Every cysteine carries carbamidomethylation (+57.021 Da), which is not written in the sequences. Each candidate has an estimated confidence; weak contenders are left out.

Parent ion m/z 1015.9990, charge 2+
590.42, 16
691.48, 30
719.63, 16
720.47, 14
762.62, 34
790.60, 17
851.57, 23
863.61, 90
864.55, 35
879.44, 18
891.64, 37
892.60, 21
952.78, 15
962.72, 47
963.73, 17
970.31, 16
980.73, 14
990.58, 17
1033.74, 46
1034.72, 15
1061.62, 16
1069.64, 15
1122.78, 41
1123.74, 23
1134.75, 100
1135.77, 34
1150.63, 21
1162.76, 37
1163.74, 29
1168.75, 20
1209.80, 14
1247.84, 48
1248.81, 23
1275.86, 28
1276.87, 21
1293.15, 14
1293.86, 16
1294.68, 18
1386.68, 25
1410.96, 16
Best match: GEFTGT[+27.9949]YITAVTATSNEIK
Confidence in the match: very low, 35%
Competing matches: GEFT[+27.9949]GTYITAVTATSNEIK (very low, 30%); [+27.9949]-GEFTGTYITAVTATSNEIK (very low, 15%); something unlisted (very low, 20%)
Too few site-determining ions to place the modification firmly.
Organism: Gallus gallus; Observed mass: 2029.983 Da
Fragment matches (best match): 590.42 is y5; 691.48 is y6 +T; 762.62 is y7 +A; 863.61 is y8 +T; 962.72 is y9 +V; 1033.74 is y10 +A; 1134.75 is y11 +T; 1247.84 is y12 +I; 1410.96 is y13 +Y; 1069.64 is b10; 1168.75 is b11 +V; 1150.63 is b11-H2O; 864.55 is y8 isotope; 963.73 is y9 isotope; 1034.72 is y10 isotope; 1135.77 is y11 isotope; 1248.81 is y12 isotope

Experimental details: The sample was prepared from Homo sapiens. Conditions of this sample: strain: MDA-MB-231; material: cells; extract: avidin pulldown of biotinylated proteins. Proteins were proteolysed with trypsin. Acquisition instrument: LTQ Orbitrap Velos. Low-resolution MS/MS; allow 0.5 m/z on fragment masses.